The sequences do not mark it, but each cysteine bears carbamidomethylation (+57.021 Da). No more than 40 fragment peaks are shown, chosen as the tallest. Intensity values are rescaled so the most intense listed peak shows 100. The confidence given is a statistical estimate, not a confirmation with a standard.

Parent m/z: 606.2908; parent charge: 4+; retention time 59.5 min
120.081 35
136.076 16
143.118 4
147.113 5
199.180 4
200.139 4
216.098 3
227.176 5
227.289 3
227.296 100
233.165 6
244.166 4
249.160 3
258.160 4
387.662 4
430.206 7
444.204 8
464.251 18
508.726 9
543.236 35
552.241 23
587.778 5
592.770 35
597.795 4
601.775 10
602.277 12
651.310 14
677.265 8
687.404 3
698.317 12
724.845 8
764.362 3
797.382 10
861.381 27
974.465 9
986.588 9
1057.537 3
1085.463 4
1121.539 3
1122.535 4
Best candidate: HTHEGDPLESVVFIYSM(ox)PGYK, probability 99%
Modified residues: oxidation on M17
Molecular formula: C110H160N26O34S
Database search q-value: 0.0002
Source protein: Twinfilin-2 (TWF2, Q6IBS0)
Order not shown by the fragments: H1-D6, S16-M17, P18-Y20
Peaks accounted for:
120.081 35 imm. F
136.076 16 imm. Y
143.118 4 n/a
147.113 5 y1+
199.180 4 n/a
200.139 4 n/a
216.098 3 n/a
227.176 5 n/a
227.289 3 n/a
227.296 100 n/a
233.165 6 n/a
244.166 4 n/a
249.160 3 n/a
258.160 4 n/a
387.662 4 b7++
430.206 7 n/a
444.204 8 b8++
464.251 18 y4+
508.726 9 b9++
543.236 35 b10-H2O++
552.241 23 b10++
587.778 5 n/a
592.770 35 b11-H2O++
597.795 4 n/a
601.775 10 b11++
602.277 12 b11++ 13C
651.310 14 b12++
677.265 8 b6+
687.404 3 n/a
698.317 12 y6+
724.845 8 b13++
764.362 3 n/a
797.382 10 y7-CH4SO+
861.381 27 y7+
974.465 9 y8+
986.588 9 n/a
1057.537 3 y9-CH4SO+
1085.463 4 b10-H2O+
1121.539 3 y9+
1122.535 4 y9+ 13C

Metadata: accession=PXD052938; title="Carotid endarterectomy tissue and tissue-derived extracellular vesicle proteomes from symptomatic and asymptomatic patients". Species of origin: Homo sapiens. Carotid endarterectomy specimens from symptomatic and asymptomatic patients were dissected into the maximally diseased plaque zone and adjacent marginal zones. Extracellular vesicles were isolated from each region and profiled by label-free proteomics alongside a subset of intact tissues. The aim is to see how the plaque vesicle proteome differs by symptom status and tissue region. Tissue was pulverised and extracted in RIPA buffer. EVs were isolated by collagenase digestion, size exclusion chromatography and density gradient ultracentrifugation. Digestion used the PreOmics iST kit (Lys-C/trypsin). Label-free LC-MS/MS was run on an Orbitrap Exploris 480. Proteins were cut into peptides with trypsin. Which instrument and fragmentation? Orbitrap Exploris 480 and HCD.